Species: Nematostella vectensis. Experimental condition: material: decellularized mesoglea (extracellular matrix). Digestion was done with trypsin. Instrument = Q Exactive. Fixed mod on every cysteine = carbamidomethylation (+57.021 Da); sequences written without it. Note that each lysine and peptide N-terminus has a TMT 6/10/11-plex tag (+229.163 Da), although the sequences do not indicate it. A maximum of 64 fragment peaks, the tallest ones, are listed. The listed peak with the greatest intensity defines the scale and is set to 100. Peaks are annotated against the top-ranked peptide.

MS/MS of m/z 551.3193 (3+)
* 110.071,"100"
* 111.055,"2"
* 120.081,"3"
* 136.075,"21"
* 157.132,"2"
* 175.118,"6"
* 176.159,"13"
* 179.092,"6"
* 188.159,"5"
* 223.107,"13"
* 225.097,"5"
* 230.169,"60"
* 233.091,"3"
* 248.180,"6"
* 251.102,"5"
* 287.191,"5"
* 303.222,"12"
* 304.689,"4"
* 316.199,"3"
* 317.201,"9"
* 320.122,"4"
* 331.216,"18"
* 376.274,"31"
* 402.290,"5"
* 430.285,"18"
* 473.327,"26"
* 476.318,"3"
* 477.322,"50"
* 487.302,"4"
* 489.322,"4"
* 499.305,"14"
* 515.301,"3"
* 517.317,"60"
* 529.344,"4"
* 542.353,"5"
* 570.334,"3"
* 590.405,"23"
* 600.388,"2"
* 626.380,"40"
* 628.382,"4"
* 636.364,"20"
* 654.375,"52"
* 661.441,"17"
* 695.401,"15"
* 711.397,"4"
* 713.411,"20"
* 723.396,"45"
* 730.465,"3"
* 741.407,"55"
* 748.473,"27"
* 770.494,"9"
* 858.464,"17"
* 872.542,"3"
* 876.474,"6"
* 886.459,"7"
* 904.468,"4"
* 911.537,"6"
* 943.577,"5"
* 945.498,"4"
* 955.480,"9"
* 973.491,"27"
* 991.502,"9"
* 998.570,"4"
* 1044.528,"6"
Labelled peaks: 110.071: imm(H), 136.075: imm(Y), 223.107: internal-SY-CO, 225.097: internal-SH, 230.169: cleaved tag, 233.091: internal-SY-H2O, 251.102: internal-SY, 287.191: y3-NH3^2, 317.201: b1, 376.274: y1, 402.290: a2, 430.285: b2, 477.322: y2, 489.322: a3, 499.305: b3-H2O, 517.317: b3, 590.405: y3, 626.380: a4, 636.364: b4-H2O, 654.375: b4, 661.441: y4, 713.411: a5, 723.396: b5-H2O, 730.465: y5-H2O, 741.407: b5, 748.473: y5, 876.474: a6, 886.459: b6-H2O, 904.468: b6, 911.537: y6, 973.491: b7-H2O, 991.502: b7, 998.570: y7, 1044.528: b8-H2O
First choice: SISHSYSALTK
ID confidence: firm
Mods: only the fixed ones
Formula: C68[13C]8H124N16[15N]2O22
Theoretical neutral mass: 1650.9347 Da
Precursor error: +0.8 ppm
Bonds covered: 10 of 10
Protein match: Nuclear cap-binding protein subunit 1 (NEMVEDRAFT_v1g193215, A7ST09)
Protein's organism: Nematostella vectensis
Observed mass: 1650.936 Da
Stretches of unproven order: none